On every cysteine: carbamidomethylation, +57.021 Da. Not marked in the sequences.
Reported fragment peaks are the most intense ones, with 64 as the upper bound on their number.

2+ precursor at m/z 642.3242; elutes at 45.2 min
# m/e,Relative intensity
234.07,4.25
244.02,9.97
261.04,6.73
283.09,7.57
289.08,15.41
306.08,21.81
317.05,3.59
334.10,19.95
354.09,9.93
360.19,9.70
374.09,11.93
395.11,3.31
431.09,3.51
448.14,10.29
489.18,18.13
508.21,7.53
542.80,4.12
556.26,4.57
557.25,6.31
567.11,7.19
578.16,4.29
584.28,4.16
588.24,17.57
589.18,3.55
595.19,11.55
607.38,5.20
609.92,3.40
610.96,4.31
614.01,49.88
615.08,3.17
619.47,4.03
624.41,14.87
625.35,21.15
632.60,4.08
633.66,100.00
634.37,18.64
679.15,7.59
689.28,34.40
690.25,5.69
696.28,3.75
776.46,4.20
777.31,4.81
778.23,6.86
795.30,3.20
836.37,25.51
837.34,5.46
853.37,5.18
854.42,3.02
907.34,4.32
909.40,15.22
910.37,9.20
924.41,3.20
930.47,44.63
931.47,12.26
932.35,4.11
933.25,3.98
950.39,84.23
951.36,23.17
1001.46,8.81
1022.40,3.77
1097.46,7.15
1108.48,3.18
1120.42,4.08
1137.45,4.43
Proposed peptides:
- WFNFTVENVK | secure
PTMs: none
Formula: C62H86N14O16
Monoisotopic mass: 1282.6346 Da
Error: -0.6 ppm
Intensity explained: 57%
Precursor neutral mass: 1282.634 Da
Termini: one end was not made by the enzyme
Residues the ladder does not order: N8-V9
Labelled peaks: y3 (360.19) | y4 (489.18) | y5 (588.24) | y6 (689.28) | y7 (836.37) | y8 (950.39) | y9 (1097.46) | b2 (334.10) | b3 (448.14) | b4 (595.19) | b5 (696.28) | b6 (795.30) | b7 (924.41) | b9 (1137.45) | b3-NH3 (431.09) | b4-NH3 (578.16) | b5-NH3 (679.15) | b6-H2O (777.31) | b6-NH3 (778.23) | b7-NH3 (907.34) | b9-NH3 (1120.42) | a2 (306.08) | a4 (567.11) | precursor-H2O^2 (633.66) | y5 13C (589.18) | y6 13C (690.25) | y7 13C (837.34) | y8 13C (951.36)

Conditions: The sample: run type: standard; material: synthetic tryptic peptide pool. MS instrument: Orbitrap Fusion ETD | fragmentation: CID. Expect fragment mass errors of up to 0.5 m/z. Source: synthetic peptides.